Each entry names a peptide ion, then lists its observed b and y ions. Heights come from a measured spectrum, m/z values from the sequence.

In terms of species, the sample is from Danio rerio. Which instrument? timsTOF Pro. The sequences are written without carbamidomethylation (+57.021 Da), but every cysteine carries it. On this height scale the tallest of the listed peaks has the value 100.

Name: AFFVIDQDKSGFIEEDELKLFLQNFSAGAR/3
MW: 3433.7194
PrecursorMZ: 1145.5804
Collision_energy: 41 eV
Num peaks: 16
303.178 87 y3
366.181 19 b3
461.247 19 y5
465.250 92 b4
608.315 19 y6
722.358 19 y7
732.920 87 y13++
797.441 100 y14++
921.433 83 b16++
985.955 81 b17++
1106.544 55 b19++
1110.569 47 y10
1151.573 74 b10
1163.086 36 b20++
1223.653 21 y11
1357.192 43 b23++

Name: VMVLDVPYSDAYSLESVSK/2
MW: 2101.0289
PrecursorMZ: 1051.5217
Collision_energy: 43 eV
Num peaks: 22
231.116 44 b2
234.145 31 y2
330.185 52 b3
333.213 26 y3
420.245 17 y4
443.269 41 b4
549.288 44 y5
558.296 100 b5
657.364 74 b6
662.372 15 y6
749.404 26 y7
754.417 12 b7
912.467 13 y8
917.480 5 b8
983.504 6 y9
1004.512 15 b9
1098.531 13 y10
1185.563 17 y11
1348.627 6 y12
1445.679 51 y13
1544.748 12 y14
1553.756 6 b14

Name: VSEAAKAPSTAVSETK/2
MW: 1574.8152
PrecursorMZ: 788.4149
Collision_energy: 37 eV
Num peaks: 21
248.160 36 y2
316.150 37 b3
377.203 55 y3
387.187 30 b4
458.225 53 b5
464.235 44 y4
563.304 47 y5
586.320 34 b6
634.341 20 y6
657.357 93 b7
735.388 26 y7
754.409 37 b8
822.420 18 y8
841.441 71 b9
919.473 100 y9
990.510 52 y10
1013.526 10 b11
1112.595 27 b12
1118.605 10 y11
1189.642 24 y12
1260.679 21 y13

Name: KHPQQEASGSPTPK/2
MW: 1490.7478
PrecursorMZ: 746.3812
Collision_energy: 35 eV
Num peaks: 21
244.166 66 y2
266.161 91 b2
345.213 36 y3
363.214 59 b3
442.266 33 y4
491.272 24 b4
529.298 27 y5
586.320 60 y6
619.331 53 b5
673.352 28 y7
744.389 29 y8
748.374 70 b6
819.411 13 b7
873.431 12 y9
963.464 29 b9
1001.490 10 y10
1050.496 24 b10
1129.548 15 y11
1147.549 12 b11
1226.601 100 y12
1248.597 58 b12

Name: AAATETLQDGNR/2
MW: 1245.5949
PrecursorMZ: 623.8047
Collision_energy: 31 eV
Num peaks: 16
214.119 69 b3
315.166 47 b4
346.183 47 y3
444.209 9 b5
461.210 48 y4
545.257 55 b6
589.269 77 y5
658.341 29 b7
702.353 39 y6
786.399 37 b8
803.401 100 y7
901.426 21 b9
932.443 59 y8
1033.491 9 y9
1072.491 14 b11
1104.528 21 y10

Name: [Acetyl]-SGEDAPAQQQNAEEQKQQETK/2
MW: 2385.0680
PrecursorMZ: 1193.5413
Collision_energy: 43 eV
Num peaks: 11
431.141 100 b4
505.262 67 y4
599.231 17 b6
633.320 33 y5
670.268 41 b7
761.415 22 y6
889.474 69 y7
926.385 17 b9
1054.444 19 b10
1168.487 17 b11
1239.524 19 b12

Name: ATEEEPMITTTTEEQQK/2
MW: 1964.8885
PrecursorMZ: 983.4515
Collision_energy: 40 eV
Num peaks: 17
173.092 7 b2
302.135 8 b3
403.230 16 y3
431.177 42 b4
532.273 38 y4
560.220 100 b5
657.273 8 b6
661.315 36 y5
762.363 35 y6
788.313 18 b7
863.411 28 y7
901.397 20 b8
964.458 15 y8
1002.445 14 b9
1065.506 35 y9
1204.540 22 b11
1406.683 32 y12

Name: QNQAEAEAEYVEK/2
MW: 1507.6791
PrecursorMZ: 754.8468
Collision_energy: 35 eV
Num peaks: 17
243.109 100 b2
276.155 39 y2
371.167 87 b3
375.224 39 y3
442.204 62 b4
538.287 57 y4
642.284 7 b6
667.330 28 y5
738.367 65 y6
771.327 32 b7
842.364 17 b8
867.409 40 y7
938.447 69 y8
971.406 48 b9
1067.489 25 y9
1138.526 42 y10
1266.585 15 y11